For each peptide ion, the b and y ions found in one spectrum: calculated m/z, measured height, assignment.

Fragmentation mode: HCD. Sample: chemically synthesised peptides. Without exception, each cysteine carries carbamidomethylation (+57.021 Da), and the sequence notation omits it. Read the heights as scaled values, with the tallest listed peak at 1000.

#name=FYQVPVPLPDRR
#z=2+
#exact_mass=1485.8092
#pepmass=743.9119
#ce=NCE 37
Ion m/z & I(rel) & label \\
175.1190 & 707 & y1 \\
311.1390 & 623 & b2 \\
331.2201 & 880 & y2 \\
377.2219 & 326 & y6^2 \\
426.7561 & 51 & y7^2 \\
439.1976 & 1000 & b3 \\
475.2825 & 307 & y8^2 \\
524.8167 & 110 & y9^2 \\
538.2660 & 88 & b4 \\
543.2997 & 63 & y4 \\
588.8460 & 63 & y10^2 \\
635.3188 & 53 & b5 \\
656.3839 & 20 & y5 \\
670.3777 & 102 & y11^2 \\
734.3872 & 31 & b6 \\
753.4366 & 252 & y6 \\
852.5050 & 33 & y7 \\
949.5578 & 445 & y8 \\
1048.6262 & 48 & y9 \\
1176.6848 & 23 & y10 \\
1312.7048 & 22 & b11 \\
END

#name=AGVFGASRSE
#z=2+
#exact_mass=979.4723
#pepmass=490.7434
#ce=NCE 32
Ion m/z & I(rel) & label \\
129.0659 & 27 & b2 \\
148.0604 & 10 & y1 \\
228.1343 & 282 & b3 \\
235.0925 & 20 & y2 \\
275.1350 & 3 & y5^2 \\
303.6457 & 3 & y6^2 \\
373.7008 & 1 & b8^2 \\
375.2027 & 12 & b4 \\
377.1799 & 112 & y7^2 \\
391.1936 & 23 & y3 \\
417.2169 & 3 & b9^2 \\
426.7141 & 5 & y8^2 \\
432.2242 & 8 & b5 \\
478.2256 & 129 & y4 \\
503.2613 & 4 & b6 \\
549.2627 & 177 & y5 \\
606.2842 & 1000 & y6 \\
746.3944 & 12 & b8 \\
753.3526 & 753 & y7 \\
833.4265 & 3 & b9 \\
852.4210 & 19 & y8 \\
909.4424 & 30 & y9 \\
END

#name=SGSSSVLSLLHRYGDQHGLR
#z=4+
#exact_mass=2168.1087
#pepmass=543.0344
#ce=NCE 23
Ion m/z & I(rel) & label \\
145.0608 & 296 & b2 \\
175.1190 & 15 & y1 \\
232.0928 & 140 & b3 \\
305.6746 & 114 & y5^2 \\
319.1248 & 24 & b4 \\
345.2245 & 26 & y3 \\
406.1569 & 25 & b5 \\
413.5428 & 25 & y10^3 \\
451.2375 & 25 & y11^3 \\
488.9321 & 37 & y12^3 \\
505.2253 & 28 & b6 \\
517.9428 & 196 & y13^3 \\
534.7878 & 112 & b11^2 \\
551.2811 & 45 & y9^2 \\
555.6375 & 523 & y14^3 \\
588.6603 & 329 & y15^3 \\
610.3420 & 28 & y5 \\
612.8384 & 7 & b12^2 \\
617.6710 & 581 & y16^3 \\
619.8105 & 115 & y10^2 \\
646.6816 & 697 & y17^3 \\
675.6923 & 1000 & y18^3 \\
676.3525 & 699 & y11^2 \\
694.6995 & 349 & y19^3 \\
705.3414 & 18 & b8 \\
732.8946 & 38 & y12^2 \\
776.4106 & 124 & y13^2 \\
780.3943 & 98 & b15^2 \\
782.3904 & 7 & y7 \\
832.9526 & 91 & y14^2 \\
882.4868 & 22 & y15^2 \\
926.0028 & 21 & y16^2 \\
END

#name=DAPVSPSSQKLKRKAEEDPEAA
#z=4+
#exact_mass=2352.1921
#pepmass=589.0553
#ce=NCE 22
Ion m/z & I(rel) & label \\
161.0921 & 287 & y2 \\
187.0713 & 225 & b2 \\
284.1241 & 29 & b3 \\
383.1925 & 19 & b4 \\
387.1874 & 40 & y4 \\
538.2933 & 155 & y14^3 \\
567.3040 & 13 & y15^3 \\
628.6656 & 37 & y17^3 \\
656.3446 & 27 & b18^3 \\
657.6762 & 78 & y18^3 \\
688.6955 & 13 & b19^3 \\
690.6990 & 82 & y19^3 \\
723.0500 & 1000 & y20^3 \\
731.7097 & 419 & b20^3 \\
746.7290 & 11 & y21^3 \\
755.3887 & 274 & b21^3 \\
942.4947 & 29 & y17^2 \\
984.0132 & 9 & b18^2 \\
986.0107 & 27 & y18^2 \\
END

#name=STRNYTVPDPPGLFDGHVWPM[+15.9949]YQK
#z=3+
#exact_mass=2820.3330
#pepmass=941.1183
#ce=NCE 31
Ion m/z & I(rel) & label \\
147.1128 & 107 & y1 \\
275.1714 & 37 & y2 \\
438.2347 & 83 & y3 \\
459.2310 & 32 & b4 \\
682.3229 & 242 & y5 \\
723.3420 & 100 & b6 \\
797.3796 & 30 & y13^2 \\
822.4105 & 311 & b7 \\
868.4022 & 125 & y6 \\
894.4323 & 158 & y15^2 \\
919.4632 & 37 & b8 \\
927.9421 & 53 & b17^2 \\
967.4706 & 54 & y7 \\
1000.4722 & 30 & y17^2 \\
1034.4901 & 1000 & b9 \\
1161.5510 & 43 & y9 \\
1285.6172 & 50 & b12 \\
1398.7012 & 41 & b13 \\
END

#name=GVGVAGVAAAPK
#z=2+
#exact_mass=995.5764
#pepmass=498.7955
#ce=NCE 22
Ion m/z & I(rel) & label \\
147.1128 & 122 & y1 \\
157.0972 & 249 & b2 \\
214.1186 & 167 & b3 \\
244.1656 & 215 & y2 \\
313.1870 & 365 & b4 \\
315.2027 & 52 & y3 \\
384.2242 & 272 & b5 \\
386.2398 & 34 & y4 \\
420.7505 & 146 & y10^2 \\
457.2769 & 124 & y5 \\
556.3453 & 34 & y6 \\
613.3668 & 524 & y7 \\
682.3882 & 52 & b9 \\
684.4039 & 1000 & y8 \\
753.4254 & 56 & b10 \\
840.4938 & 408 & y10 \\
END

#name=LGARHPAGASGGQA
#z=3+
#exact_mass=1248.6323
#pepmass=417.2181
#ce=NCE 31
Ion m/z & I(rel) & label \\
171.1128 & 39 & b2 \\
268.1586 & 65 & b5^2 \\
316.6850 & 96 & b6^2 \\
352.2036 & 323 & b7^2 \\
380.7143 & 993 & b8^2 \\
398.2510 & 264 & b4 \\
416.2328 & 751 & b9^2 \\
459.7488 & 416 & b10^2 \\
488.2596 & 632 & b11^2 \\
516.7703 & 773 & b12^2 \\
535.3099 & 1000 & b5 \\
580.7996 & 51 & b13^2 \\
632.3627 & 14 & b6 \\
703.3998 & 241 & b7 \\
760.4213 & 156 & b8 \\
831.4584 & 185 & b9 \\
918.4904 & 14 & b10 \\
1032.5333 & 81 & b12 \\
END